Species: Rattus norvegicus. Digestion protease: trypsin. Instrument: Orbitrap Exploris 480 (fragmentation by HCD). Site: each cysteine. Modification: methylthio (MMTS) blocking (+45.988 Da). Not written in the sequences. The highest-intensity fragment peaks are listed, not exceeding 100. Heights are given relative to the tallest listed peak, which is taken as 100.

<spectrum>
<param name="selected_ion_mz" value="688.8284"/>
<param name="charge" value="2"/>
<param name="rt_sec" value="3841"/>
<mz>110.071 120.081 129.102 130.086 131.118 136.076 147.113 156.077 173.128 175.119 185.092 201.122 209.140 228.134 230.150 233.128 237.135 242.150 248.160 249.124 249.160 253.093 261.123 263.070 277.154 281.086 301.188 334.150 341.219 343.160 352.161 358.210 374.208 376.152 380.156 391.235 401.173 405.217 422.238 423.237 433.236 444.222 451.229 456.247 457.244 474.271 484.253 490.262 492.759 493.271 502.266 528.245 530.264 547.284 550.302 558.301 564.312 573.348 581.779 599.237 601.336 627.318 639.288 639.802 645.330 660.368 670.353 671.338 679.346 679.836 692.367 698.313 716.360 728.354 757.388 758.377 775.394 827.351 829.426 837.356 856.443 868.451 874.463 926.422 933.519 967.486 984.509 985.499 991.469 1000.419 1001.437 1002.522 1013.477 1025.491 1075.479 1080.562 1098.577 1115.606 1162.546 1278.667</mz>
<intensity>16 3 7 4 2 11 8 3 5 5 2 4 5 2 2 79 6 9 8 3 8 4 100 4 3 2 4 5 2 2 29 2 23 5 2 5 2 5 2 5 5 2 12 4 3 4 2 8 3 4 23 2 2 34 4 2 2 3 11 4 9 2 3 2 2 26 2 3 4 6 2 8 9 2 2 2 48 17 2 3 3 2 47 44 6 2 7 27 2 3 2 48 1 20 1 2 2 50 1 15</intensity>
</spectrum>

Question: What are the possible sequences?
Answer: {"VDHVVEVCFQR": 0.99}

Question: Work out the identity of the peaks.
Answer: 175.119 is y1 | 599.237 is y4 | 698.313 is y5 | 827.351 is y6 | 926.422 is y7 | 1025.491 is y8 | 1162.546 is y9 | 581.779 is y9 2+ | 639.288 is y10 2+ | 352.161 is b3 | 451.229 is b4 | 550.302 is b5 | 679.346 is b6 | 334.150 is b3-H2O | 423.237 is a4 | 110.071 is H immonium | 120.081 is F immonium

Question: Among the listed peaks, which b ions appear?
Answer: b3, b4, b5 and b6.

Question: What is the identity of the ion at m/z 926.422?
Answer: m/z 926.422 is assigned as y7, that is, the last 7 residues (VEVCFQR), charge 1+.

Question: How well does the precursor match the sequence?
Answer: The computed m/z is 688.8261; the error is therefore +3.3 ppm.

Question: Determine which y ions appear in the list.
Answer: y1, y4, y5, y6, y7, y8, y9 and y10.